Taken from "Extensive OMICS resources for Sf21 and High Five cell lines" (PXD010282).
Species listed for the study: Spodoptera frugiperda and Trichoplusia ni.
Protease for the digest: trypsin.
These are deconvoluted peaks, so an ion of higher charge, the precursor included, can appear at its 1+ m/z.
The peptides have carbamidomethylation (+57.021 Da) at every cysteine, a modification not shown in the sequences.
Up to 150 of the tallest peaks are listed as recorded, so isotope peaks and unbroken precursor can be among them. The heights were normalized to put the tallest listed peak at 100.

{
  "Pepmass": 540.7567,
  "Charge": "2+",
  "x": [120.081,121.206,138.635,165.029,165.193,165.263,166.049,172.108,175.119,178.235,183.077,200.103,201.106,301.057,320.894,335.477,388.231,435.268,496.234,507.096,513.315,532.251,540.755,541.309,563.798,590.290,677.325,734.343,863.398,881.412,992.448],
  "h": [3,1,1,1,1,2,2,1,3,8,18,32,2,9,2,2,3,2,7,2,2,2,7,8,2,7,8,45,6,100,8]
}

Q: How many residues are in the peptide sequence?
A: Number of residues: 10.

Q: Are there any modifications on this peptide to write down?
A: None.

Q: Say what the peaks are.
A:
- 120.081: immonium F
- 172.108: a2
- 175.119: y1
- 183.077: b2-17
- 200.103: b2
- 201.106: b2 iso1
- 388.231: y3
- 496.234: y9-18(2+)
- 540.755: parent(2+)
- 590.290: y5
- 677.325: y6
- 734.343: y7
- 863.398: y8-18
- 881.412: y8
- 992.448: y9-17

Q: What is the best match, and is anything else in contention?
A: AQFGSSDNVR
Probability correct: 99%

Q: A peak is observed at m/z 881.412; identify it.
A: The ion y8 accounts for m/z 881.412: the last 8 residues (FGSSDNVR), charge 1+.